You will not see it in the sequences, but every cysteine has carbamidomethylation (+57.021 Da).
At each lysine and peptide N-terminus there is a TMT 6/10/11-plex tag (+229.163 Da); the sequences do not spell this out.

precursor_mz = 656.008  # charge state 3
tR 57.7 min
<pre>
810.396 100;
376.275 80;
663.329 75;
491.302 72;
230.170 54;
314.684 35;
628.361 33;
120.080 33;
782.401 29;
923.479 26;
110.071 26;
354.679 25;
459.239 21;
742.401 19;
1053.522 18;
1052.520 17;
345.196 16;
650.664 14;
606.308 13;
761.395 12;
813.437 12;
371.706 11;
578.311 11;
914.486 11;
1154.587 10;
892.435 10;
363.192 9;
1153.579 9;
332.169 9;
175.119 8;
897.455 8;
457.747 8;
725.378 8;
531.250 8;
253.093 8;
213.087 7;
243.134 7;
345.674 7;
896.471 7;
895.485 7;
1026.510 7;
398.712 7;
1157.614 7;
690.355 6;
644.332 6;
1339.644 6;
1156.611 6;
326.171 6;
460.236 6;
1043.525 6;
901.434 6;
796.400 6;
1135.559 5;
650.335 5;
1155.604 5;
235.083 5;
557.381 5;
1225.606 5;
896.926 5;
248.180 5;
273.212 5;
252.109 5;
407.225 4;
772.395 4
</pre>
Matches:
1. DNFGFIETANHDK	high
Mods: only the fixed ones | Molecular formula: C82[13C]8H134N20[15N]2O27 | Monoisotopic mass: 1964.9998 Da | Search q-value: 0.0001 | Observed mass: 1965.002 Da | Order not shown by the fragments: none
Peaks accounted for: 810.396 is b5 | 376.275 is y1 | 663.329 is b4 | 491.302 is y2 | 230.170 is whole tag | 314.684 is y3^2 | 628.361 is y3 | 120.080 is imm(F) | 782.401 is a5 | 923.479 is b6 | 110.071 is imm(H) | 459.239 is b2 | 742.401 is y4 | 1053.522 is b7 13C | 1052.520 is b7 | 345.196 is b1 | 606.308 is b3 | 813.437 is y5 | 371.706 is y4^2 | 578.311 is a3 | 914.486 is y6 | 1154.587 is b8 13C | 363.192 is y4-NH3^2 | 1153.579 is b8 | 897.455 is y6-NH3 | 457.747 is y6^2 | 725.378 is y4-NH3 | 253.093 is int. HD | 243.134 is int. IE | 896.471 is y6-H2O | 895.485 is a6 | 1026.510 is y7-NH3 | 398.712 is y5-NH3^2 | 1157.614 is y8 13C | 1156.611 is y8 | 1043.525 is y7 | 1135.559 is b8-H2O | 650.335 is precursor-NH3^3 | 252.109 is int. NH | 407.225 is y5^2

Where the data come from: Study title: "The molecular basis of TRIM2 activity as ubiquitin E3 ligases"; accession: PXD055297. Organisms in this study: Homo sapiens and Mus musculus. The study identifies ubiquitination substrates of the E3 ligase TRIM2 with ubiquitin-specific proximity labelling and TMT proteomics in transfected HEK293-T cells, maps TMEM106B ubiquitination sites and interactors, and profiles the full proteome of wild type versus TRIM2/TRIM3 double knockout mouse stem cell-derived neurons. The enzyme used for digestion was trypsin. Tandem mass spectra were obtained by HCD.